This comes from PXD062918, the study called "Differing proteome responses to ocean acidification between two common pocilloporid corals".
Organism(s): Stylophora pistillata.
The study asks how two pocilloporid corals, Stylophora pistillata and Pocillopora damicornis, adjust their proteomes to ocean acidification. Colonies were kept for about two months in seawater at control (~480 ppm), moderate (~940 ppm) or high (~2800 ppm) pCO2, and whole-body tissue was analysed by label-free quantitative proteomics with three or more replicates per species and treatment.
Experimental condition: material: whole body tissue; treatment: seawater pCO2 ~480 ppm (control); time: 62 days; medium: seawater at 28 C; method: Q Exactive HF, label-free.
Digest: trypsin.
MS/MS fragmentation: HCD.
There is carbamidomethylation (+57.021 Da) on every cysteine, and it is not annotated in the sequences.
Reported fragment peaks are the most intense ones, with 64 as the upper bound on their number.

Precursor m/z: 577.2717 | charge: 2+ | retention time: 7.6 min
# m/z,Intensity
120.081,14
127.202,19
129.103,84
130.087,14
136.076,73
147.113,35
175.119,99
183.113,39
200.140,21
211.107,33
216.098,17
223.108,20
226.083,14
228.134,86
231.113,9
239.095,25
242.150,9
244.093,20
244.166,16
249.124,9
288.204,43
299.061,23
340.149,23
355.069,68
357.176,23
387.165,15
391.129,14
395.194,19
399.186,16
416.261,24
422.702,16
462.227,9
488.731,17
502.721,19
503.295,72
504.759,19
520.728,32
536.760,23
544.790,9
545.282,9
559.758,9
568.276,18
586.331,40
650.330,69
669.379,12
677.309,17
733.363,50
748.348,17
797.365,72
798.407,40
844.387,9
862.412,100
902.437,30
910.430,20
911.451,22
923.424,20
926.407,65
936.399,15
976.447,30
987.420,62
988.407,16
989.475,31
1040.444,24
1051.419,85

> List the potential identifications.
LNEM[Oxidation]M[Oxidation]SQIR (confidence 99%)

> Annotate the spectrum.
862.412 -> y7-CH4SO | 175.119 -> y1 | 228.134 -> b2 | 797.365 -> y6 | 503.295 -> y4 | 650.330 -> y5 | 926.407 -> y7 | 733.363 -> y6-CH4SO | 288.204 -> y2 | 586.331 -> y5-CH4SO | 211.107 -> b2-NH3 | 520.728 -> y8++ | 976.447 -> y8-CH4SO | 416.261 -> y3 | 1040.444 -> y8 | 340.149 -> b3-NH3 | 357.176 -> b3 | 200.140 -> a2 | 488.731 -> y8-CH4SO++ | 399.186 -> y6++ | 391.129 -> internal NEM[Oxidation]

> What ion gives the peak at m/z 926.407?
Identity of m/z 926.407: y7 - the last 7 residues (EMMSQIR), charge 1+.

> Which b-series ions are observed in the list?
b2 and b3.

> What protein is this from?
Nuclear pore complex protein Nup54 (Nup54, A0A2B4SNA5), residues 450 to 458.